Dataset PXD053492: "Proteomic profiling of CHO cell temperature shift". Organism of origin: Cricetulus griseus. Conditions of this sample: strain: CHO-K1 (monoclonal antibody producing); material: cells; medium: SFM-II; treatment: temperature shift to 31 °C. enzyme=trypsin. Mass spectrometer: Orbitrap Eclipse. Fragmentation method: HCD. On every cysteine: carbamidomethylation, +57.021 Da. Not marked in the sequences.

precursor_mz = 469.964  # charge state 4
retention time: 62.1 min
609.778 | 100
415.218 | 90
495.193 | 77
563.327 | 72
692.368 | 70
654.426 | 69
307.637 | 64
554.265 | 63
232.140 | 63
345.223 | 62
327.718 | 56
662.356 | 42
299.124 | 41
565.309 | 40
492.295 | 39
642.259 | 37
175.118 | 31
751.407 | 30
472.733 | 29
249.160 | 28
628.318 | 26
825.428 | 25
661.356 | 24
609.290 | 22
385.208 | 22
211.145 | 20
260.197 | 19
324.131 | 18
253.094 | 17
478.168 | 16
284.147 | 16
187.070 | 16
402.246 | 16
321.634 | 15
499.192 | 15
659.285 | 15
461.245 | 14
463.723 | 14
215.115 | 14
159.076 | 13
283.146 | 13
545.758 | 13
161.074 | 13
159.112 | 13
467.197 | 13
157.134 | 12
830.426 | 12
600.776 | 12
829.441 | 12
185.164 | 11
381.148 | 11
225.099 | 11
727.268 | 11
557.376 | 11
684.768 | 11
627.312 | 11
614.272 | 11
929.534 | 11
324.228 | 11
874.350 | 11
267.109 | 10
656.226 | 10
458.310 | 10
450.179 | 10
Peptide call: DAHGNFQYDHEAFLGR
Estimated probability: 0.99
Mods: none
Molecular formula: C83H113N25O26
Explained intensity: 55%
Backbone bonds with an ion: 14 of 15
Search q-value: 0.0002
Neutral mass: 1875.827 Da
Cleavage: one end was not made by the enzyme
Residues whose order the peaks leave open: D1-A2
Labelled peaks:
609.778 | 100 = y10-NH3++
415.218 | 90 = y7++
495.193 | 77 = b5
563.327 | 72 = y5
692.368 | 70 = y6
654.426 | 69 = unassigned
307.637 | 64 = unassigned
554.265 | 63 = y9++
232.140 | 63 = y2
345.223 | 62 = y3
327.718 | 56 = unassigned
662.356 | 42 = unassigned
299.124 | 41 = unassigned
565.309 | 40 = unassigned
492.295 | 39 = y4
642.259 | 37 = b6
175.118 | 31 = y1
751.407 | 30 = unassigned
472.733 | 29 = y8++
249.160 | 28 = unassigned
628.318 | 26 = unassigned
825.428 | 25 = unassigned
661.356 | 24 = unassigned
609.290 | 22 = y10-H2O++
385.208 | 22 = unassigned
211.145 | 20 = unassigned
260.197 | 19 = unassigned
324.131 | 18 = b3
253.094 | 17 = internal DH
478.168 | 16 = b5-NH3
284.147 | 16 = unassigned
187.070 | 16 = b2
402.246 | 16 = unassigned
321.634 | 15 = b6++
499.192 | 15 = unassigned
659.285 | 15 = unassigned
461.245 | 14 = unassigned
463.723 | 14 = y8-H2O++
215.115 | 14 = y2-NH3
159.076 | 13 = a2
283.146 | 13 = unassigned
545.758 | 13 = y9-NH3++
161.074 | 13 = unassigned
159.112 | 13 = unassigned
467.197 | 13 = b8++
157.134 | 12 = unassigned
830.426 | 12 = unassigned
600.776 | 12 = unassigned
829.441 | 12 = y7
185.164 | 11 = unassigned
381.148 | 11 = b4
225.099 | 11 = internal DH-CO
727.268 | 11 = unassigned
557.376 | 11 = unassigned
684.768 | 11 = b12-NH3++
627.312 | 11 = unassigned
614.272 | 11 = unassigned
929.534 | 11 = unassigned
324.228 | 11 = unassigned
874.350 | 11 = unassigned
267.109 | 10 = internal HE
656.226 | 10 = unassigned
458.310 | 10 = unassigned
450.179 | 10 = unassigned